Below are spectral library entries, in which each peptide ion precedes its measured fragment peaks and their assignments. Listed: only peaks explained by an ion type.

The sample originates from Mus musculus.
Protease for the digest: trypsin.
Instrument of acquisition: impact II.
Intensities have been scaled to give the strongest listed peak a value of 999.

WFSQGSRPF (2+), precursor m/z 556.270
306.161 (122) [a2]
419.240 (48) [y3]
506.271 (43) [y4]
563.295 (77) [y5]
778.385 (999) [y7]
925.455 (134) [y8]
How sure: almost certain

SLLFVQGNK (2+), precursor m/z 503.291
173.127 (425) [a2]
201.126 (567) [b2]
261.157 (129) [y2]
301.155 (209) [y3-NH3]
314.208 (144) [b3]
318.173 (169) [y3]
375.201 (95) [int(FVQ)]
429.214 (519) [y4-NH3]
446.230 (137) [y4]
528.279 (66) [y5-NH3]
545.305 (702) [y5]
675.358 (148) [y6-NH3]
692.376 (999) [y6]
805.457 (720) [y7]
How sure: almost certain